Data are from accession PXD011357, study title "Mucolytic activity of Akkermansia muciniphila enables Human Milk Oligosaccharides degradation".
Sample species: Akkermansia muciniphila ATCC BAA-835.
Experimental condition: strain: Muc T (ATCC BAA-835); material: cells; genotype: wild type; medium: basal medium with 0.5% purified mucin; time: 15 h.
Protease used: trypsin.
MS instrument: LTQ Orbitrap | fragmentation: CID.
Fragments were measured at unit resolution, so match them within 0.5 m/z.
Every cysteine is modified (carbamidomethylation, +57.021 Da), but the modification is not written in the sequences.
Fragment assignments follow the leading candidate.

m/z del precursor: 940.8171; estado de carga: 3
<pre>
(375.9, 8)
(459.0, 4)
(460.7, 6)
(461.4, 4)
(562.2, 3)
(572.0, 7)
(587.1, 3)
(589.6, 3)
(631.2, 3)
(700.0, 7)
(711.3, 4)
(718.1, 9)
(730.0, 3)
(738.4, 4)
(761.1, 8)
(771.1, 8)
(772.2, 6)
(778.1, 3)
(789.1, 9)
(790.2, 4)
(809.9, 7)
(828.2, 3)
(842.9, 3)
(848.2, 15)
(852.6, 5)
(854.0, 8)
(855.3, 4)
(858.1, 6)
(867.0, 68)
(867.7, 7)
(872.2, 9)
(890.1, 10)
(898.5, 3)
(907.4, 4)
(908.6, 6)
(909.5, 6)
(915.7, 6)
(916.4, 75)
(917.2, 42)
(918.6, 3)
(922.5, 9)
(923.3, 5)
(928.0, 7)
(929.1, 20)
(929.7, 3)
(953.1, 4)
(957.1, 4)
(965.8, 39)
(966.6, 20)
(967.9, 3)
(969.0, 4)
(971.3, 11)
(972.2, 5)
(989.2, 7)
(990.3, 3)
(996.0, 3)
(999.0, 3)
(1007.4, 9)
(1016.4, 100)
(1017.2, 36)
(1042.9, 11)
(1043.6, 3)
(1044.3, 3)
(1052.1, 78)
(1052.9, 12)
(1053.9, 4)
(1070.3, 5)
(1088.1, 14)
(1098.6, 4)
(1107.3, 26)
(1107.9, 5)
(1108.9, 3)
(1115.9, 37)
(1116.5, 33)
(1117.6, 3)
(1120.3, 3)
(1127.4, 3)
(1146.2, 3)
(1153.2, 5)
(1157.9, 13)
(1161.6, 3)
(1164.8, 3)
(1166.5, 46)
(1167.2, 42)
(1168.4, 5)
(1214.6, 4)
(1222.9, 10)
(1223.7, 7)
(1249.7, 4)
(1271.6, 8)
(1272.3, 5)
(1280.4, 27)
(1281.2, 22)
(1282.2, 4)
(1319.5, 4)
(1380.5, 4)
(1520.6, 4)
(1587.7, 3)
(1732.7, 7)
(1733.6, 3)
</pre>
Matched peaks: 1520.6 y12 | 761.1 y12++ | 867.0 y14++ | 916.4 y15++ | 965.8 y16++ | 1016.4 y17++ | 1052.1 y18++ | 1115.9 y19++ | 1166.5 y20++ | 1222.9 y21++ | 1280.4 y22++ | 718.1 b6 | 1042.9 y18-H2O++ | 1107.3 y19-H2O++ | 1271.6 y22-H2O++ | 971.3 b9-H2O | 972.2 b9-H2O isotope
Call: FLDLTQATVVPDWLECDRDKLTGK [very likely, 90%]
Monoisotopic mass: 2819.4164 Da
Error: +4.6 ppm
Bond coverage: 10 of 23
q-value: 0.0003
Source protein: Small ribosomal subunit protein uS4 (rpsD, B2UNG3)
Residues: 155-178
Organism: Akkermansia muciniphila
Neutral mass: 2819.429 Da